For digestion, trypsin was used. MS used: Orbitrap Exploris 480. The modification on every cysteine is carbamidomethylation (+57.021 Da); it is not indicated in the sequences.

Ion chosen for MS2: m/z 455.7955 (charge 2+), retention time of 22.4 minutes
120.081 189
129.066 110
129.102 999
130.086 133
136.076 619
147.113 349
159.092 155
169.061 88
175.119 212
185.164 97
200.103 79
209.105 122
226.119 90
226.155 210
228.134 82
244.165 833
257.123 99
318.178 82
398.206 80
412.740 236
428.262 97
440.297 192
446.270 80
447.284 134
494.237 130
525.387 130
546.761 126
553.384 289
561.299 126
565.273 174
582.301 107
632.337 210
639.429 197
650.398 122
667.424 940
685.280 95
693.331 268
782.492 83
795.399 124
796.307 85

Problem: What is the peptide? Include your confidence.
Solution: RALVLNPK
Chance of being right: 0.98

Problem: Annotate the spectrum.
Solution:
* 129.102 = y1-H2O
* 667.424 = b6
* 244.165 = y2
* 147.113 = y1
* 553.384 = b5
* 226.155 = y2-H2O
* 639.429 = a6
* 440.297 = b4
* 447.284 = p-NH3++
* 130.086 = y1-NH3
* 525.387 = a5
* 650.398 = b6-NH3

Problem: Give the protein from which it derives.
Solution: Oligopeptide/dipeptide ABC transporter, ATP-binding protein (Ferpe_1458, H9UDD4), residues 171 to 178.

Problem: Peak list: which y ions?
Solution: y1 and y2.

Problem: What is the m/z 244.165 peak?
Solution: m/z: 244.165 | Ion: y2 | Description: the last 2 residues (PK), charge 1+

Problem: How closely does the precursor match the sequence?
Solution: Using the theoretical m/z of 455.7953, one obtains an error of +0.5 ppm.